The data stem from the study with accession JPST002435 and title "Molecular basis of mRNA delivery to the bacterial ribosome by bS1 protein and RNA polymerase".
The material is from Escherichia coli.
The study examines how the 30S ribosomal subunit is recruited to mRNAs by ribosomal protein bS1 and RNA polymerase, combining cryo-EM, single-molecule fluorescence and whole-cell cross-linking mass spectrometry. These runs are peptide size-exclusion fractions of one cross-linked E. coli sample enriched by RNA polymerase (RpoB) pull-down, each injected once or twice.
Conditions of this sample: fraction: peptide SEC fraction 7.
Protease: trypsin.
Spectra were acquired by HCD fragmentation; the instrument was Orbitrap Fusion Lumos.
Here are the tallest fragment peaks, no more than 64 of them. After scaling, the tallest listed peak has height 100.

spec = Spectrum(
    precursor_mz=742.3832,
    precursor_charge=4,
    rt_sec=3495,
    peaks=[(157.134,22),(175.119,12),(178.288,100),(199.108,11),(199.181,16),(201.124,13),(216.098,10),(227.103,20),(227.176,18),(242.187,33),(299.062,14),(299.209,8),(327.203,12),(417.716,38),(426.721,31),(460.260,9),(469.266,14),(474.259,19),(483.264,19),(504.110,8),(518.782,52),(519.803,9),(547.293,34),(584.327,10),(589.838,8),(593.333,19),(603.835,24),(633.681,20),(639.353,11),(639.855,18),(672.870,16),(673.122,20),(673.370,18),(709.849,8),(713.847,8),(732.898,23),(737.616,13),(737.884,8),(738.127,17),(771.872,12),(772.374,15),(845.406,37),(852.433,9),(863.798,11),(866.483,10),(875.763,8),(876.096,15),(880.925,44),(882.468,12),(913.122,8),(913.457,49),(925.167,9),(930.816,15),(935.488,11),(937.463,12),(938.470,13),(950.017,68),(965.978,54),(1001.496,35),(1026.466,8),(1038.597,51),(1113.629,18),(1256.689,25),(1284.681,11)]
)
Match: ERVHSAATIAGIAFANAFLGVC[Carbamidomethyl]HSMAHK
Estimated confidence: strong
Modified residues: carbamidomethylation on C22
Molecular formula: C130H204N40O36S2
Calculated monoisotopic mass: 2965.4803 Da
Error: +7.9 ppm
Matched intensity: 36%
Bonds covered: 8 of 27
Protein match: Bifunctional aldehyde-alcohol dehydrogenase AdhE (adhE, P0A9Q8)
Position in protein: 701-728
Organism: Escherichia coli
Neutral mass: 2965.504 Da
Annotated peaks: y_18^2 (965.978); b_10^2 (518.782); y_16^2 (880.925); b_8-18^2 (417.716); y_15^2 (845.406); y_19^2 (1001.496); b_11^2 (547.293); b_8^2 (426.721); b_12^2 (603.835); b_9-18^2 (474.259); b_9^2 (483.264); p-17^4 (738.127); y_14^2 iso1 (772.374); y_14^2 (771.872); y_17^2 (937.463); b_13^2 (639.353); b_8 (852.433); p-18^4 (737.884); y_9 (1026.466)